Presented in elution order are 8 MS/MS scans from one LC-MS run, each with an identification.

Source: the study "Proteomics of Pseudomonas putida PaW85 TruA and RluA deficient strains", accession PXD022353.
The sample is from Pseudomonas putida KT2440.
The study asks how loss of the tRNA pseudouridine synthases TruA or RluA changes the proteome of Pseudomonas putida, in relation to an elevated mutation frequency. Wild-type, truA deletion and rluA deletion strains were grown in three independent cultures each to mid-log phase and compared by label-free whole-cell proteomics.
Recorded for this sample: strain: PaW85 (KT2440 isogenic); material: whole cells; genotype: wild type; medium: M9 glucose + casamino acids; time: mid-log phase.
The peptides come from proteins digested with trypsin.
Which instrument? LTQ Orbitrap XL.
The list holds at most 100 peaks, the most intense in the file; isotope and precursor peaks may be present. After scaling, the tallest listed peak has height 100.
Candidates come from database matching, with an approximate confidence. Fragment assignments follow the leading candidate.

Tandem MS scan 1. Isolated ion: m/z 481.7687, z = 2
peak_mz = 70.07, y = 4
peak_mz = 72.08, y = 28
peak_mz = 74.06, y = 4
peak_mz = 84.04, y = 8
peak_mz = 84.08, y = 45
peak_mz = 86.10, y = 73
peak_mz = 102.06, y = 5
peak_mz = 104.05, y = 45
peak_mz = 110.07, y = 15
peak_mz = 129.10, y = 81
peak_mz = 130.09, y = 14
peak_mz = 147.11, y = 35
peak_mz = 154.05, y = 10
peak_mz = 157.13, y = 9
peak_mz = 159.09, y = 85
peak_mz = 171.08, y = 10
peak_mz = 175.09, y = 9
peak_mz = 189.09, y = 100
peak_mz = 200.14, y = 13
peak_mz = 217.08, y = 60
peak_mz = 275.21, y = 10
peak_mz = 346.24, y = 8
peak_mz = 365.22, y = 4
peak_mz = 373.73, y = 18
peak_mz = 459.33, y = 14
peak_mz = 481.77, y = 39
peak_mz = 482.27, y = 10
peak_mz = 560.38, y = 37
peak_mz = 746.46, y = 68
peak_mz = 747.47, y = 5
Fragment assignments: 189.09 = a2 | 159.09 = Imm-W | 129.10 = y1-H2O | 86.10 = Imm-L/I | 746.46 = y6 | 217.08 = b2 | 84.08 = Imm-K-NH3 | 481.77 = prec^2 | 560.38 = y5 | 147.11 = y1 | 373.73 = y6^2 | 130.09 = y1-NH3 | 459.33 = y4 | 200.14 = internal AK | 275.21 = y2 | 482.27 = prec^2 isotope | 84.04 = Imm-E-H2O | 346.24 = y3 | 747.47 = y6 isotope | 102.06 = Imm-E | 365.22 = y6-NH3^2 | 74.06 = Imm-T
Plausible peptides:
1) SEWTLAKK, probability 0.99
Calculated mass: 961.5233 Da; Intensity explained: 85%; Protein's organism: Pseudomonas putida; Order not fixed by the main ion series: S1-E2

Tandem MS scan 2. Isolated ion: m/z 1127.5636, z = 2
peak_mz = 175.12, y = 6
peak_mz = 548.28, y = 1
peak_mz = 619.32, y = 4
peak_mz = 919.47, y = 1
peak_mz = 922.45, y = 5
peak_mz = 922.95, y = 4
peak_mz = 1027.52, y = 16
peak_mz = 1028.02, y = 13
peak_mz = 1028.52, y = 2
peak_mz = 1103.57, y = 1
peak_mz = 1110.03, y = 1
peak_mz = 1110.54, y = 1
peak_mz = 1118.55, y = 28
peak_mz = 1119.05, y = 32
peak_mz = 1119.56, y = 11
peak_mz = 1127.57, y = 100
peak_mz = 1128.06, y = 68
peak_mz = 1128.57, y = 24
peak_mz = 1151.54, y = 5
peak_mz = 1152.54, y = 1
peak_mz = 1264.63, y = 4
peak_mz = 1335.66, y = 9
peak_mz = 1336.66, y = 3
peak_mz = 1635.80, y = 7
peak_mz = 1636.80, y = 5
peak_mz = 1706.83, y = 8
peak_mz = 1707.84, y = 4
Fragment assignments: 1119.05 = prec-H2O^2 isotope | 1118.55 = prec-H2O^2 | 1027.52 = y19^2 | 1028.02 = y19^2 isotope | 1119.56 = prec-H2O^2 2nd isotope | 1335.66 = y12 | 1706.83 = y16 | 1635.80 = y15 | 175.12 = y1 | 1636.80 = y15 isotope | 922.45 = y17^2 | 1151.54 = y10 | 619.32 = b6 | 922.95 = y17^2 isotope | 1264.63 = y11 | 1336.66 = y12 isotope | 1028.52 = y19^2 2nd isotope | 548.28 = b5 | 919.47 = b9 | 1152.54 = y10 isotope
Plausible peptides:
1) EAPLHASNVAIFNGETNKADR, probability 0.90
Calculated mass: 2253.1138 Da; Intensity explained: 45%; Protein's organism: Pseudomonas putida; Order not fixed by the main ion series: E1-A2, P3-L4, S7-V9, F12-D20

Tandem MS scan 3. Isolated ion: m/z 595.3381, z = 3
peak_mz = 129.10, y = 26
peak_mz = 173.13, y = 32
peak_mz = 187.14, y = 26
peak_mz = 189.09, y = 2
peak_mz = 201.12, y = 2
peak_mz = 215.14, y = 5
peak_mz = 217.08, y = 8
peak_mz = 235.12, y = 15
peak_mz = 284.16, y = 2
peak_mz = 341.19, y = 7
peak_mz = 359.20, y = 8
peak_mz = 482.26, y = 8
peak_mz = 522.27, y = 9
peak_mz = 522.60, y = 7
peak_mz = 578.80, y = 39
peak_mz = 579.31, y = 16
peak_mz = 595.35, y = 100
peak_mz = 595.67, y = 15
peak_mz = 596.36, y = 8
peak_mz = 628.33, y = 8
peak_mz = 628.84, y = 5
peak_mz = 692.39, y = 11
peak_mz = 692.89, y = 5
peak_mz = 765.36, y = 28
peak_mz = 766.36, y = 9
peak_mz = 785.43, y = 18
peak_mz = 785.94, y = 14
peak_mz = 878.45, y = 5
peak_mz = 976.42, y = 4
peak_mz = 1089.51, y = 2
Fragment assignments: 578.80 = y11^2 | 173.13 = internal LS-CO | 187.14 = a2 | 785.43 = y15^2 | 579.31 = y11^2 isotope | 785.94 = y15^2 isotope | 692.39 = y13^2 | 628.33 = y12^2 | 359.20 = y6^2 | 217.08 = internal DT | 215.14 = b2 | 692.89 = y13^2 isotope | 284.16 = b3-H2O | 189.09 = internal DT-CO | 201.12 = internal LS
Plausible peptides:
1) TLSVKVPAGVDTGDRIR, probability 0.90
Calculated mass: 1782.9952 Da; Intensity explained: 44%; Protein's organism: Pseudomonas putida; Order not fixed by the main ion series: T1-L2, S3-V4, P7-D11, T12-R17

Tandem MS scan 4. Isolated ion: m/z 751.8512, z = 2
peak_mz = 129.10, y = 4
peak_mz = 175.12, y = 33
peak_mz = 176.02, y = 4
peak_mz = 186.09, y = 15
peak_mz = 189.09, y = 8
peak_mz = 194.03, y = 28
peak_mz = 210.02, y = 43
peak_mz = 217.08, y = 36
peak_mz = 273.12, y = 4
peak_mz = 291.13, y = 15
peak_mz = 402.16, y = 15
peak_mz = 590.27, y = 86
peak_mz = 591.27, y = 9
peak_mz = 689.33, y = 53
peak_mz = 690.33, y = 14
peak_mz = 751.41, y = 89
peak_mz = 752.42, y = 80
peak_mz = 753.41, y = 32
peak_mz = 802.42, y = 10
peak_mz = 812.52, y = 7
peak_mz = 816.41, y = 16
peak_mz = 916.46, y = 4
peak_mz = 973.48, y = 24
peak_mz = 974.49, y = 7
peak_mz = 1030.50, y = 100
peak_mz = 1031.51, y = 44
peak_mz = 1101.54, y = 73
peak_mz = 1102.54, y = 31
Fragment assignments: 1030.50 = y10 | 590.27 = y5 | 1101.54 = y11 | 689.33 = y6 | 1031.51 = y10 isotope | 217.08 = b2 | 175.12 = y1 | 1102.54 = y11 isotope | 973.48 = y9 | 402.16 = b4 | 186.09 = internal GQ | 690.33 = y6 isotope | 802.42 = y7 | 591.27 = y5 isotope | 189.09 = a2 | 974.49 = y9 isotope | 273.12 = y2-NH3 | 916.46 = y8
Plausible peptides:
1) TDGQAGGNIVGGWDR, probability 0.99
Calculated mass: 1501.6910 Da; Intensity explained: 64%; Protein's organism: Pseudomonas putida; Order not fixed by the main ion series: T1-D2, G3-Q4, G11-D14

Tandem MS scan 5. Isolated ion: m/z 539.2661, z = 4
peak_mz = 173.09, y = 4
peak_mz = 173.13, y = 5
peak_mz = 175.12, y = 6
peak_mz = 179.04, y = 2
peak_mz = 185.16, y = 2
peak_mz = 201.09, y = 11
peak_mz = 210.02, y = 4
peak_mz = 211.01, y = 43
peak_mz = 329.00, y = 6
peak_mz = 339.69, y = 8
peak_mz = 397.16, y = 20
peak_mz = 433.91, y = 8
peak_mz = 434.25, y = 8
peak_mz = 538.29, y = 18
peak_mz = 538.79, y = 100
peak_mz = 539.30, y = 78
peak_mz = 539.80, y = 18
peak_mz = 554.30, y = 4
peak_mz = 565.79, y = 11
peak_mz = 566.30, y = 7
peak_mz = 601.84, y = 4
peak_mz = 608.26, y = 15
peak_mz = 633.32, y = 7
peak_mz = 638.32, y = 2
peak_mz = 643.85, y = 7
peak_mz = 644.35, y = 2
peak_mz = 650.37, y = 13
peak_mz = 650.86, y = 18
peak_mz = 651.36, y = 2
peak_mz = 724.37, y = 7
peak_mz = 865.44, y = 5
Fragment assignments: 397.16 = b4 | 608.26 = b6 | 565.79 = y11^2 | 724.37 = y14^2 | 865.44 = y9 | 638.32 = y6
Plausible peptides:
1) HMGAPNVFVAHQGGISFGAEK, probability 0.90
Calculated mass: 2153.0476 Da; Intensity explained: 13%; Protein's organism: Pseudomonas putida; Order not fixed by the main ion series: H1-A4, P5-N6, F8-A10, H11-Q12, G13-I15, S16-K21

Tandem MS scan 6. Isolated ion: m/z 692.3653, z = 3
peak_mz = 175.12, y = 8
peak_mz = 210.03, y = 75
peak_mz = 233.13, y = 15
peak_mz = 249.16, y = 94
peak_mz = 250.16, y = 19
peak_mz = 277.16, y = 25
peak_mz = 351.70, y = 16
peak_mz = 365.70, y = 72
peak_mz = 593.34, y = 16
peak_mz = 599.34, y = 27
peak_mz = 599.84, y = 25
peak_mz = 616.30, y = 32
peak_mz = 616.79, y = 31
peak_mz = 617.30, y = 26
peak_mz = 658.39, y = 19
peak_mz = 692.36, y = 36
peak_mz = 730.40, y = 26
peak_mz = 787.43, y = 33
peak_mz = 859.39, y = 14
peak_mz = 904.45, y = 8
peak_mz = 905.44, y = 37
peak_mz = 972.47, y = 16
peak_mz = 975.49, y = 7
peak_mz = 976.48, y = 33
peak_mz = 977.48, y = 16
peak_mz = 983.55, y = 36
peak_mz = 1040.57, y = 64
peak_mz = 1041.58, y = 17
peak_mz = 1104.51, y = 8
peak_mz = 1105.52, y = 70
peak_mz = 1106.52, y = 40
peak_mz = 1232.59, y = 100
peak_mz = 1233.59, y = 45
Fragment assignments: 1232.59 = y10 | 365.70 = b6^2 | 1233.59 = y10 isotope | 692.36 = prec^3 | 616.30 = y5 | 616.79 = y10^2 | 617.30 = y5 isotope | 730.40 = b6 | 593.34 = b5 | 972.47 = y8 | 859.39 = y7 | 175.12 = y1
Plausible peptides:
1) HTIQLHIPYLQDSPQER, probability 0.90
Calculated mass: 2074.0596 Da; Intensity explained: 38%; Protein's organism: Pseudomonas putida; Order not fixed by the main ion series: H1-L5, P8-Y9, Q11-D12, S13-E16

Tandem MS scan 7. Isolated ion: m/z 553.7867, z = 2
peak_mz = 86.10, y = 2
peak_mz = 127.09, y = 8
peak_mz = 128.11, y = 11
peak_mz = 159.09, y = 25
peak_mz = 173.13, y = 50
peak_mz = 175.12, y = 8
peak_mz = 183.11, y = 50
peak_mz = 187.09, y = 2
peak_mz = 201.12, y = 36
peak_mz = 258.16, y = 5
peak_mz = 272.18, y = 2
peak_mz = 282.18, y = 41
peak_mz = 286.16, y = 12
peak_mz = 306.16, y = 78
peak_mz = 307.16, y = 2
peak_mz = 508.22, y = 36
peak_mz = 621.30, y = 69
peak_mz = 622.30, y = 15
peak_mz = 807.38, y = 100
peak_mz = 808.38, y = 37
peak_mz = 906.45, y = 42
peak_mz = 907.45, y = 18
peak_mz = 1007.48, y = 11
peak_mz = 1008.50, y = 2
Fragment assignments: 807.38 = y6 | 306.16 = y2 | 621.30 = y5 | 173.13 = a2 | 183.11 = b2-H2O | 906.45 = y7 | 282.18 = b3-H2O | 808.38 = y6 isotope | 508.22 = y4 | 201.12 = b2 | 159.09 = Imm-W | 907.45 = y7 isotope | 622.30 = y5 isotope | 286.16 = internal VW | 175.12 = y1 | 258.16 = internal VW-CO | 86.10 = Imm-L/I | 307.16 = y2 isotope
Plausible peptides:
1) VTVWLSDMR, probability 0.99
Calculated mass: 1105.5590 Da; Intensity explained: 95%; Protein's organism: Pseudomonas putida; Order not fixed by the main ion series: V1-T2, S6-D7

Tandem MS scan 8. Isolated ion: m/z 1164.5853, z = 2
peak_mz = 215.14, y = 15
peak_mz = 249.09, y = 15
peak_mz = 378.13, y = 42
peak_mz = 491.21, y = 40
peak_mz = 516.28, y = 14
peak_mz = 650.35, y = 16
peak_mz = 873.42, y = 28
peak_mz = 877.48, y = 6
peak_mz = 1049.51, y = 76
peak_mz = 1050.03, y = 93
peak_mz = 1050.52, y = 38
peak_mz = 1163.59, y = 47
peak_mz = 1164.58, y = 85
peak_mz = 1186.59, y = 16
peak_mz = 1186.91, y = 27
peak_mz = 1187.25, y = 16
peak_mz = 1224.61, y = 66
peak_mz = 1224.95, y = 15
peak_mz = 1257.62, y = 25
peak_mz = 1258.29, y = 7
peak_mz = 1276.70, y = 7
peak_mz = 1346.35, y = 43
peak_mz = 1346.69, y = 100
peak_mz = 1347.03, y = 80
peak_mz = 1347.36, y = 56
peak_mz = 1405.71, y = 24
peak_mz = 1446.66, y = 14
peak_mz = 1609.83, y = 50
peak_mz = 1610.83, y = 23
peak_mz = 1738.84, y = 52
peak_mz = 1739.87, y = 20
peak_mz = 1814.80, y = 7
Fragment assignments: 1164.58 = prec^2 | 1738.84 = y15 | 1609.83 = y14 | 378.13 = b3 | 491.21 = b4 | 1405.71 = y12 | 1610.83 = y14 isotope | 650.35 = y5 | 249.09 = b2 | 1276.70 = y11 | 877.48 = y7
Plausible peptides:
1) TM[Oxidation]ELVEGFEAQTVQVFENLK, probability 0.90
Calculated mass: 2327.1355 Da; Intensity explained: 31%; Protein's organism: Pseudomonas putida; Order not fixed by the main ion series: T1-M2, G7-F8, A10-V13, Q14-V15, F16-K20